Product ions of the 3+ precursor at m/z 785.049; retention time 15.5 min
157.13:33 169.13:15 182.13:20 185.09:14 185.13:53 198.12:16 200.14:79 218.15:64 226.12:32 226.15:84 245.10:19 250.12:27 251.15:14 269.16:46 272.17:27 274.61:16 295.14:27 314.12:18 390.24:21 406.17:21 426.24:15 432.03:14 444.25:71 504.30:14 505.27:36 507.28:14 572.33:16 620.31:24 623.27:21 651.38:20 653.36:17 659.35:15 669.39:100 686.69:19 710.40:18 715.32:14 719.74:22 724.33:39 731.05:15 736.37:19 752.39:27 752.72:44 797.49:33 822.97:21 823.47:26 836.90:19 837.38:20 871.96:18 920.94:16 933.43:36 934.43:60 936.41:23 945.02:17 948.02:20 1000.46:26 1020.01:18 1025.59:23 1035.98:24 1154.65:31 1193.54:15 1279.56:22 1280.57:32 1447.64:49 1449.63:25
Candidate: AKS(ph)PM(ox)PKS(ph)PVEEVKPKPEAK
Confidence in the match: firm, 99%
PTMs: phosphorylation on S3, oxidation on M5 and phosphorylation on S8 | Molecular formula: C97H167N25O36P2S | Explained intensity: 40% | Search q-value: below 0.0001 | Residues the ladder does not order: A1-K2, S3-M5, P6-V10, E12-V13, P17-E18, A19-K20
Fragment matches: {"182.13": "b(2)-H2O", "200.14": "b(2)", "218.15": "y(2)", "269.16": "b(3)-H3PO4", "390.24": "y(7)-H2O++", "426.24": "y(4)-H2O", "444.25": "y(4)", "504.30": "y(9)-H2O++", "572.33": "y(5)", "651.38": "y(6)-H2O", "669.39": "y(6)", "710.40": "y(13)-H3PO4++", "752.39": "p-H3PO4+++", "752.72": "p-H3PO4+++ M+1", "797.49": "y(7)", "822.97": "y(15)-H3PO4++", "823.47": "y(15)-H3PO4++ M+1", "871.96": "y(15)++", "945.02": "y(17)-H3PO4++", "1025.59": "y(9)", "1154.65": "y(10)"}

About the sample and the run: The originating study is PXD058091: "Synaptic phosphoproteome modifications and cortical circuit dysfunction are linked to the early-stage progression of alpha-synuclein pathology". Source species: Mus musculus. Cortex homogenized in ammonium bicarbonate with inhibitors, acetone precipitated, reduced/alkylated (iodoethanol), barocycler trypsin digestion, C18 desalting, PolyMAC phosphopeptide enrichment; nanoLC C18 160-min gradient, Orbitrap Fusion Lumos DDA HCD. Experimental condition: strain: C57; material: sensorimotor cortex homogenate; treatment: alpha-synuclein preformed fibrils; time: 3 months post-injection; extract: phosphopeptide enrichment (PolyMAC). Proteins were proteolysed with trypsin. The peptide ions were fragmented by HCD; the mass spectrometer was Orbitrap Fusion Lumos.